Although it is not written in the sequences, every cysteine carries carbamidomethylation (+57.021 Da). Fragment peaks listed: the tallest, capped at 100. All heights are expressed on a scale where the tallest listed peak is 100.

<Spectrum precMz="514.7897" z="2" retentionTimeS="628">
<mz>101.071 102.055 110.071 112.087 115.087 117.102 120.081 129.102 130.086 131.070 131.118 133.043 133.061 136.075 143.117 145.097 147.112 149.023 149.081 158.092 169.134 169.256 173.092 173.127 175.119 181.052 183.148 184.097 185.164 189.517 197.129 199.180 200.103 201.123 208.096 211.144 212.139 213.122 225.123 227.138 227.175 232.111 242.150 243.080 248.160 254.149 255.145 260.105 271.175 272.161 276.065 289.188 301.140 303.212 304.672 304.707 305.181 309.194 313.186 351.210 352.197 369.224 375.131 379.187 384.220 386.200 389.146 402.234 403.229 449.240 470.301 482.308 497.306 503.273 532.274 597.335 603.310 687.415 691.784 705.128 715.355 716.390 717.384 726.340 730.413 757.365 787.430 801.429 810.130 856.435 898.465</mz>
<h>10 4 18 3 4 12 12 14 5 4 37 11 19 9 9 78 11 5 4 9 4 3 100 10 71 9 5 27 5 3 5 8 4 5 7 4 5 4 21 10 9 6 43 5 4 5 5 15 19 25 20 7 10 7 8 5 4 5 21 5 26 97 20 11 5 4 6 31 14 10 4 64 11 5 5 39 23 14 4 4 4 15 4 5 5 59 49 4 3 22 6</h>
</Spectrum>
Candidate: LQAIAEK[Succinyl]R (confidence 50%) / LQALAEK[Succinyl]R (confidence 50%)
The I/L forms fit the peaks equally well.
Assignments (best match): 175.119 (y1); 403.229 (y2); 532.274 (y3); 603.310 (y4); 716.390 (y5); 787.430 (y6); 242.150 (b2); 313.186 (b3); 497.306 (b5); 158.092 (y1-NH3); 386.200 (y2-NH3); 898.465 (y7-NH3); 449.240 (y7-H2O²⁺); 225.123 (b2-NH3); 101.071 (imm. Q); 102.055 (imm. E); 112.087 (imm. R-NH3)
Likely interfering peptide: TAVCDIPPR [z=2] - 173.092 (b2); 272.161 (b3); 369.224 (y3); 482.308 (y4); 597.335 (y5); 757.365 (y6); 856.435 (y7)

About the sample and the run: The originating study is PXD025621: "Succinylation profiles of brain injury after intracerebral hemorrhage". Derived from Mus musculus. Sample details: strain: C57BL/6; material: brain tissue; treatment: sham (saline injection); time: 3 days after surgery; extract: succinyllysine-enriched peptides. Protease used: trypsin. Fragmentation by HCD; spectra measured on Q Exactive HF.